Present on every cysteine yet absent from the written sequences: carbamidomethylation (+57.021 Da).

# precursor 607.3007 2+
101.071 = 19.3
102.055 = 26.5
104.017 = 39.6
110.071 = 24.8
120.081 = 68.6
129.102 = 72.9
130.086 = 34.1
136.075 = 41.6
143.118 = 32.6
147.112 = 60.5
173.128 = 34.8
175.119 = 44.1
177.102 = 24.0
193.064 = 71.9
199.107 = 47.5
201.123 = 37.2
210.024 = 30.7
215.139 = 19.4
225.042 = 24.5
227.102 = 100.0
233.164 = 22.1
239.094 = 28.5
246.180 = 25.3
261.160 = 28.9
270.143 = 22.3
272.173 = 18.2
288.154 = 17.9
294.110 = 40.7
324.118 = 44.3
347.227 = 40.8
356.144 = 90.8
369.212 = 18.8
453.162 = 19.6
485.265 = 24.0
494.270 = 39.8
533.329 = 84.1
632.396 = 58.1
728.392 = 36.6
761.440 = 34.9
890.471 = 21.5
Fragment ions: immonium Q = 101.071, immonium E = 102.055, y1-H2O = 129.102, y1-NH3 = 130.086, y1 = 147.112, y2 = 246.180, int. SVT-H2O = 270.143, int. SVT = 288.154, b3 = 324.118, y3 = 347.227, int. PEE = 356.144, b4 = 453.162, y9-H2O 2+ = 485.265, y9 2+ = 494.270, y5 = 533.329, y6 = 632.396, y7 = 761.440, y8 = 890.471
Proposed sequence: [Gln->pyro-Glu]-QDPEEVSVTVK [99%]
Mods: cyclisation to pyroglutamate on the N-terminus
Precursor error: -0.5 ppm
Organism: Homo sapiens
Observed mass: 1212.587 Da
Residues whose order the peaks leave open: Q1-D2, S7-V8

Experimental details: Sample organism: Homo sapiens. The sample: run type: fraction series; material: post-mortem brain tissue; clinical group: dementia; fraction: ERLIC fraction 18. Fragmented by HCD.